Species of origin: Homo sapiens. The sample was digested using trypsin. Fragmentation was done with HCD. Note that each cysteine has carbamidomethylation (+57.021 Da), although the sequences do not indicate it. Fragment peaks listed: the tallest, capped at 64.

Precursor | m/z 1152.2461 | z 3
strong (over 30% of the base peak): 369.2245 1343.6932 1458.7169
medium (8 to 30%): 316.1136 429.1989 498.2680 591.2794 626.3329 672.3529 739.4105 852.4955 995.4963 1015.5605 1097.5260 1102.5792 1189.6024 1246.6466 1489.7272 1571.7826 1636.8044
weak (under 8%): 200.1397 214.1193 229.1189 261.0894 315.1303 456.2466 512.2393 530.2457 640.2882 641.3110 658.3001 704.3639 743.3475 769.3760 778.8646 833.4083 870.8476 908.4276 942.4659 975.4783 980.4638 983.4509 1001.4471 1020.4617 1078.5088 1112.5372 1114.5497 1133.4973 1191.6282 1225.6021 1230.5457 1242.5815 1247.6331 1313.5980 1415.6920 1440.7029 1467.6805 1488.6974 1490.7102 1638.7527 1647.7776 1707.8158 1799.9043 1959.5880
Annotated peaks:
229.1189: int. N[Deamidated]L
315.1303: int. NEA
316.1136: b3
369.2245: y3
429.1989: b4
498.2680: y4
512.2393: b5-18
530.2457: b5
626.3329: y5
640.2882: b6-18
658.3001: b6
672.3529: y12^2
739.4105: y6
852.4955: y7
983.4509: b9-18
1001.4471: b9
1015.5605: y8
1097.5260: b10-17
1102.5792: y9
1114.5497: b10
1189.6024: y10
1242.5815: b11
1246.6466: y11
1343.6932: y12
1440.7029: y13-18
1458.7169: y13
1467.6805: b13-18
1571.7826: y14
1638.7527: b15-17
1799.9043: y16
Putative peptide: EDAITQQNTIQNEAVN[Deamidated]LLDPGSSYLLQEPPR, probability 0.55; else EDAITQQNTIQNEAVNLLDPGSSYLLQEPPR as its M+1 isotope, probability 0.40
The 1 Da shift has two readings: isotope or deamidation.
Source protein: PRKC apoptosis WT1 regulator protein (PAWR, Q96IZ0)
Taxon: Homo sapiens
Observed mass: 3453.716 Da